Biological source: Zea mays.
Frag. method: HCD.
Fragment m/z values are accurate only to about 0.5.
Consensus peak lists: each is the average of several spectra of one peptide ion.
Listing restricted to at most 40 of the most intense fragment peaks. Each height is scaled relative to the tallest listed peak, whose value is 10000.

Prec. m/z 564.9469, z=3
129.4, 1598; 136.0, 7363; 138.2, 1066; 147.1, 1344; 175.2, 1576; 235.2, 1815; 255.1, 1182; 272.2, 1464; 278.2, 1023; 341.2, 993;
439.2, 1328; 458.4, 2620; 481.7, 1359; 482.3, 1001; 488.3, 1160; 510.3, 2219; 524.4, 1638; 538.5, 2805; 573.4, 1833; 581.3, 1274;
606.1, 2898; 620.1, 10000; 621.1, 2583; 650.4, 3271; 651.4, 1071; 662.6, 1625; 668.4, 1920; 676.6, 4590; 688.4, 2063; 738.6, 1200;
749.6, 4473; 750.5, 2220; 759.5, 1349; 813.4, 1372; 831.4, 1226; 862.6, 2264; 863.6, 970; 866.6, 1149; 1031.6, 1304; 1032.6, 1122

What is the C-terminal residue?
Lysine, symbol K.

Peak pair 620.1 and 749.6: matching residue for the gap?
The step is 129.5; glutamate (E) has residue mass 129.0 and matches it.

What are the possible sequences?
HSDVAASYIETQLMK (0.99)

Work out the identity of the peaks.
136.0: imm(Y); 147.1: y1; 278.2: y2; 439.2: b4; 482.3: a5; 510.3: b5; 581.3: b6; 620.1: y5; 621.1: y5 M+1; 650.4: b7-H2O; 651.4: b7-H2O M+1; 668.4: b7; 749.6: y6; 750.5: y6 M+1; 813.4: b8-H2O; 831.4: b8; 862.6: y7; 863.6: y7 M+1

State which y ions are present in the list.
y1, y2, y5, y6 and y7.

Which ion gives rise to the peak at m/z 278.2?
What appears at m/z 278.2 is y2, namely the last 2 residues (MK), charge 1+.

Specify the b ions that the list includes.
b4, b5, b6, b7 and b8.

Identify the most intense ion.
The peak at m/z 620.1 is assigned to y5, which represents the last 5 residues (TQLMK), charge 1+.